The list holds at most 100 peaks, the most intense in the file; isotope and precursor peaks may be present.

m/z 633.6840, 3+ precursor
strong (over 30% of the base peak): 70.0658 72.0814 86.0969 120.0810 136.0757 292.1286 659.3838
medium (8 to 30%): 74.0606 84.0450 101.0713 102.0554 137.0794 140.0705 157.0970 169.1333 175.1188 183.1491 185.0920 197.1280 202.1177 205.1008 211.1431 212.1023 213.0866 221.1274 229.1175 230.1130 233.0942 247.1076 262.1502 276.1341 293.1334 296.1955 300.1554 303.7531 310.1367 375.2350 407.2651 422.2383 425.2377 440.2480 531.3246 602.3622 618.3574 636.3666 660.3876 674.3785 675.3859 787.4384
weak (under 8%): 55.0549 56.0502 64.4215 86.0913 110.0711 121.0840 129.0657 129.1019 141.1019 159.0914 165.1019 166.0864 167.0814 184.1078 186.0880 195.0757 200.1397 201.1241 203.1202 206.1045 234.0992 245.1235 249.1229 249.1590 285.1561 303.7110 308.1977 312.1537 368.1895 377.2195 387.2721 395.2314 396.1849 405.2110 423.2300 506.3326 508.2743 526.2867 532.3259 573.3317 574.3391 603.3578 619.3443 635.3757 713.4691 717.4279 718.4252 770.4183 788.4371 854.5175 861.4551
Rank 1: QTPLPVVETFQGAGVISR
Conf.: 0.99
Modified residues: none
Monoisotopic mass: 1898.0262 Da
Cleavages seen: 10 of 17
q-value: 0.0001
Precursor neutral mass: 1898.030 Da
Order not fixed by the main ion series: Q1-T2, P3-L4, P5-V6, V7-F10, G14-V15
Assignments: 70.0658 = immonium P; 72.0814 = immonium V; 74.0606 = immonium T; 84.0450 = immonium E-H2O; 86.0969 = immonium L/I; 101.0713 = a1; 102.0554 = immonium E; 120.0810 = immonium F; 121.0840 = immonium F M+1; 129.0657 = int. GA; 129.1019 = int. GV-CO; 157.0970 = int. GV; 169.1333 = int. PV-CO; 175.1188 = y1; 183.1491 = int. PL-CO; 186.0880 = int. QG; 197.1280 = int. PV; 201.1241 = int. IS; 202.1177 = a2; 203.1202 = a2 M+1; 211.1431 = int. PL; 212.1023 = b2-H2O; 213.0866 = b2-NH3; 221.1274 = int. TF-CO; 229.1175 = int. VE; 230.1130 = b2; 245.1235 = y2-NH3; 249.1229 = int. TF; 262.1502 = y2; 276.1341 = int. FQ; 285.1561 = int. GAGV; 296.1955 = int. PVV; 308.1977 = int. PLP; 310.1367 = b3-NH3; 375.2350 = y3; 407.2651 = int. PLPV; 422.2383 = b4-H2O; 425.2377 = int. PVVE; 440.2480 = b4; 506.3326 = int. PLPVV; 526.2867 = int. PVVET; 531.3246 = y5; 532.3259 = y5 M+1; 602.3622 = y6; 618.3574 = b6-H2O; 619.3443 = b6-NH3; 635.3757 = int. PLPVVE; 636.3666 = b6; 659.3838 = y7; 660.3876 = y7 M+1; 717.4279 = b7-H2O; 770.4183 = y8-NH3; 787.4384 = y8; 788.4371 = y8 M+1

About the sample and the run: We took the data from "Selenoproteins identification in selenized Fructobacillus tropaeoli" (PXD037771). The biological material was derived from Fructobacillus tropaeoli. enzyme=trypsin. MS instrument: Q Exactive HF | fragmentation: HCD.